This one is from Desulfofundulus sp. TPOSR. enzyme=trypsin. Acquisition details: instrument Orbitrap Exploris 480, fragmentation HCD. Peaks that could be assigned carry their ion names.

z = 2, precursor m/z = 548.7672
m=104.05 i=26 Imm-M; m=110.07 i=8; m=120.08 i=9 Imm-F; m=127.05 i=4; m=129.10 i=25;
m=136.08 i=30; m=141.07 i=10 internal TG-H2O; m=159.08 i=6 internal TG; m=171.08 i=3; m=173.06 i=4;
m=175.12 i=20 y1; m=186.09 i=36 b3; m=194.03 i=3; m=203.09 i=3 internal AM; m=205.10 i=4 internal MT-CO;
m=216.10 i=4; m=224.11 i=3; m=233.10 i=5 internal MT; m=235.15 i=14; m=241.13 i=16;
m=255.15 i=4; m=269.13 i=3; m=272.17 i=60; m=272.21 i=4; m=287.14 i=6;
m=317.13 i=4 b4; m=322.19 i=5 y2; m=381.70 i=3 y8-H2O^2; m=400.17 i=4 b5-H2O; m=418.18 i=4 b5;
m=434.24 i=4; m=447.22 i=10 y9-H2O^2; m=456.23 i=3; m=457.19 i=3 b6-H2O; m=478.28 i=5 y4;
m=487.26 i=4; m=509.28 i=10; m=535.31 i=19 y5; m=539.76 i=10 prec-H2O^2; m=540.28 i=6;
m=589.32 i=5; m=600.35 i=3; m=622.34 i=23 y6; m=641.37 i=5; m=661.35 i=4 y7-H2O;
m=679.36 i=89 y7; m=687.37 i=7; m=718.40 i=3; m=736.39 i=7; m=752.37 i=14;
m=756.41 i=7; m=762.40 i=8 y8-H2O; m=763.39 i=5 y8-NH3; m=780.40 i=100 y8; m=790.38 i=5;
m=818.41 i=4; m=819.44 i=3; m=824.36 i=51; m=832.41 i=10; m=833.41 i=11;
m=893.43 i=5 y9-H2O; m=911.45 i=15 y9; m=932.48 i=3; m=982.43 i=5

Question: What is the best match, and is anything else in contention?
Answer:
  GGAMTGSGGVFR (99%)

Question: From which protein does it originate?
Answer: Phosphoribosylformylglycinamidine synthase subunit PurL (purL, A0A1M6J4M5, Desulfofundulus thermosubterraneus), residues 295 to 306.

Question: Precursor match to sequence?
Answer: +6.1 ppm, based on a calculated m/z of 548.7638.